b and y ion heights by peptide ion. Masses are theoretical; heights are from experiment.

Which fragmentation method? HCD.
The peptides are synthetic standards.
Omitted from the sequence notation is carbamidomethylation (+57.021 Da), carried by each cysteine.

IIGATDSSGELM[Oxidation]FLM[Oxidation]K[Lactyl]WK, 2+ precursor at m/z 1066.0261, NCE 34
147.11 73 y1
227.18 86 b2
284.20 100 b3
333.19 60 y2
355.23 26 b4
533.31 67 y3
571.31 27 b6
680.34 63 y4
793.43 32 y5
924.43 24 y15^2
940.50 43 y6
1044.52 37 b11
1087.53 38 y7

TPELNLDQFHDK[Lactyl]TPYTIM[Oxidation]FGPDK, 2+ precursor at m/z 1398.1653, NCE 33
147.11 10 y1
199.11 21 b2
262.14 12 y2
328.15 37 b3
359.19 58 y3
416.21 100 y4
441.23 19 b4
555.28 23 b5
563.28 71 y5
668.36 15 b6
710.32 40 y6
755.86 2 b12^2
783.39 24 b7
806.39 3 b13^2
823.40 15 y7
869.41 4 y14^2
911.45 12 b8
924.45 13 y8
1006.97 4 y16^2
1058.52 13 b9
1064.49 3 y17^2
1087.51 3 y9
1178.05 3 y19^2
1184.57 40 y10
1195.57 17 b10
1267.60 8 b21^2
1285.61 15 y11
1310.60 22 b11
1485.73 6 y12
1510.72 18 b12
1600.76 11 y13
1611.76 29 b13
1737.82 8 y14
1871.88 3 b15
1884.88 3 y15

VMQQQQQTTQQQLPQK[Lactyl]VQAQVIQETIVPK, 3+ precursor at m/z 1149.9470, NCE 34
147.11 15 y1
231.12 7 b2
244.17 100 y2
343.23 23 y3
359.17 9 b3
456.32 6 y4
487.23 10 b4
557.37 11 y5
615.29 17 b5
686.41 4 y6
743.35 15 b6
814.47 12 y7
871.41 14 b7
927.55 17 y8
939.54 14 y16^2
972.46 12 b8
1026.62 13 y9
1073.50 5 b9
1154.68 16 y10
1201.56 7 b10
1225.72 18 y11
1329.62 9 b11
1353.77 27 y12
1452.84 19 y13
1457.68 9 b12
1570.76 8 b13
1652.96 8 y14
1878.07 14 y16

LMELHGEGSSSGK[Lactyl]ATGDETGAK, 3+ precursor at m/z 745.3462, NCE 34
147.11 15 y1
218.15 11 y2
245.13 4 b2
275.17 20 y3
374.17 9 b3
376.22 21 y4
487.26 12 b4
505.26 28 y5
620.29 7 y6
624.32 18 b5
677.31 54 y7
681.34 7 b6
778.36 97 y8
779.36 28 b15^2
810.38 15 b7
849.39 100 y9
867.40 12 b8
954.43 10 b9
1049.51 5 y10
1106.53 12 y11
1385.64 6 b13